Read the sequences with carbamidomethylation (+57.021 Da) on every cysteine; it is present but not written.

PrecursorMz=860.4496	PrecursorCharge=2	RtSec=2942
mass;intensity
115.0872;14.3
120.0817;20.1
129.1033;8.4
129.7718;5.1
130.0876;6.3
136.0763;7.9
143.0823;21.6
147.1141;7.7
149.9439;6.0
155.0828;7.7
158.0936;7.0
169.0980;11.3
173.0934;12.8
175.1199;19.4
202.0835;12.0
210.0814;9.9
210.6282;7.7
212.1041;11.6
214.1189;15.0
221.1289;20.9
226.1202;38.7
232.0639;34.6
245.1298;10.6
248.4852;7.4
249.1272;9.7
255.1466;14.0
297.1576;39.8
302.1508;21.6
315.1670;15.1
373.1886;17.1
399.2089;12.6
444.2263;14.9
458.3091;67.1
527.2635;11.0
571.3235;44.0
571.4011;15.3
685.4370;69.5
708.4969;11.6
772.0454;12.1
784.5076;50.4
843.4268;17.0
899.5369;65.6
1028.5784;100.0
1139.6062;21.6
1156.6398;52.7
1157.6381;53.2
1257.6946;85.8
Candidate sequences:
1. AAATFTQEDVNLGLIR at M+1 [90%]
Theoretical neutral mass: 1717.8999 Da
Intensity explained: 67%
Source protein: Extracellular matrix organizing protein FRAS1 (FRAS1, Q86XX4)
Position in protein: 2501-2516
Measured neutral mass: 1718.885 Da (M+1 peak)
Residues whose order the peaks leave open: G13-I15
Peak identities: 175.1199 is y1 +R, 458.3091 is y4 +GLI, 571.4011 is y5 +L, 685.4370 is y6 +N, 784.5076 is y7 +V, 899.5369 is y8 +D, 1028.5784 is y9 +E, 1156.6398 is y10 +Q, 1257.6946 is y11 +T, 143.0823 is b2 +AA, 214.1189 is b3 +A, 315.1670 is b4 +T, 158.0936 is y1-NH3, 1139.6062 is y10-NH3, 297.1576 is b4-H2O, 444.2263 is b5-H2O, 115.0872 is a2, 155.0828 is int AT-H2O, 173.0934 is int AT, 120.0817 is immonium F, 1157.6381 is y10+i

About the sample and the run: The sample was prepared from Homo sapiens. Proteins were digested with trypsin. Dissociation method: HCD.